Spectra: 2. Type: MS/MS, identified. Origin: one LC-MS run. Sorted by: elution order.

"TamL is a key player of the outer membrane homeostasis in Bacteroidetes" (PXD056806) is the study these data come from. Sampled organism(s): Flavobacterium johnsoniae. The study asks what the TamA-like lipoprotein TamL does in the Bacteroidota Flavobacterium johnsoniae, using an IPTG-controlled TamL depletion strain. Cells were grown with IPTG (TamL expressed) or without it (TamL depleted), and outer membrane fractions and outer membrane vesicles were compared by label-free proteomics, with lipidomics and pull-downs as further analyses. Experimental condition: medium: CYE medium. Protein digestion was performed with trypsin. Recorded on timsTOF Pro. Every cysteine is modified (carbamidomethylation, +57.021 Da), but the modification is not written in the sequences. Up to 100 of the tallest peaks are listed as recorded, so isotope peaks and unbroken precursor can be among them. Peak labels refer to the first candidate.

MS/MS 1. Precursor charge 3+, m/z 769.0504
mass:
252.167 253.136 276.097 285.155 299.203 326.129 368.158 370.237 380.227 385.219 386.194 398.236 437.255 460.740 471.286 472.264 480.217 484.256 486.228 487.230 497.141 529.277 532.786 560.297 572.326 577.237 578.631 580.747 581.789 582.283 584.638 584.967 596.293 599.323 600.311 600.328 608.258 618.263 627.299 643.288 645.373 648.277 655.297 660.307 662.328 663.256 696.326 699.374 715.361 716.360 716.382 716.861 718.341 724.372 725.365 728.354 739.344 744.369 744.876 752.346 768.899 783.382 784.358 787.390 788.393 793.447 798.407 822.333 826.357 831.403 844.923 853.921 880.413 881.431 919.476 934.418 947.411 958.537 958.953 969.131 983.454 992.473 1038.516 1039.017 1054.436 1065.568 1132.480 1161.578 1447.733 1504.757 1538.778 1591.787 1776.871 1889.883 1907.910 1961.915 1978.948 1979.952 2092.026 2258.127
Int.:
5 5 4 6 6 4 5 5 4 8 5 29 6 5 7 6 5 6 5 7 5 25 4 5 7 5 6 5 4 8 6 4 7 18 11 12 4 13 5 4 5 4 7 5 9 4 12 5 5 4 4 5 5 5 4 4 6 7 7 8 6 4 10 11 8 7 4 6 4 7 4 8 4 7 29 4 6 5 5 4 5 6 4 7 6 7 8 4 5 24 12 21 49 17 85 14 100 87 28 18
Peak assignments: y3 +THK (385.219), y5 +FI (645.373), y9++ (532.786), y13 (1447.733), y13++ (724.372), y14 +G (1504.757), y15 +S (1591.787), y17 +AN (1776.871), y18 +M (1907.910), y19 +A (1978.948), y20 +L (2092.026), b5 (398.236), b6 +M (529.277), y10-NH3 (1161.578), y13-H2O++ (715.361), y14-NH3++ (744.369), y15-H2O++ (787.390), y18-H2O (1889.883), y19-NH3 (1961.915), b5-H2O (380.227), b9-H2O (783.382), y14-NH3++ M+1 (744.876), y19 M+1 (1979.952)
Call: GGVLAMANSGPATNGSQFFITHK (confidence 0.99)
Modified residues: none
Elemental formula: C101H157N29O31S

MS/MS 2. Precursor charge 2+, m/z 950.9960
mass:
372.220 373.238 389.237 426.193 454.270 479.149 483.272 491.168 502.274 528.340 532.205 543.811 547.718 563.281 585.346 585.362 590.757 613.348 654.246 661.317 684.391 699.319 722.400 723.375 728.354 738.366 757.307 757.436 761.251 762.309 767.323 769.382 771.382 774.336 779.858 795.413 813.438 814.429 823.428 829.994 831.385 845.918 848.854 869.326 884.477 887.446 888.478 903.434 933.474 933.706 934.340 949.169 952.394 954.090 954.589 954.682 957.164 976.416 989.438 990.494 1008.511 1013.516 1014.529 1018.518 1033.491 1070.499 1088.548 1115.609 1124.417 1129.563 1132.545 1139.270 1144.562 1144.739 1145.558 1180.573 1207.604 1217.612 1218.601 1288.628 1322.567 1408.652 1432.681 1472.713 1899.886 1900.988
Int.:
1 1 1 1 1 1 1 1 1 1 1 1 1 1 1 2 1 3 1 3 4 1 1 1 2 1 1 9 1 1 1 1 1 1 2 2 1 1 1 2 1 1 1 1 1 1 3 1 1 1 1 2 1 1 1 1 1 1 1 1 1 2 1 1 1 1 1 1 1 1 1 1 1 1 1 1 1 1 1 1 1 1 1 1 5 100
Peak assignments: y7 (757.436), y8 +M (888.478), y10 +AE (1088.548), y11 +E (1217.612), y12 +A (1288.628), b5 (613.348), b6 +A (684.391), b7 +E (813.438), b8 +A (884.477), b9 +E (1013.516), b10 +M (1144.562), b7-H2O (795.413), a5 (585.362), parent (1900.988), b10 M+1 (1145.558)
Call: KEIELAEAEMPGLMALR (confidence 0.90)
Modified residues: none
Elemental formula: C82H141N21O26S2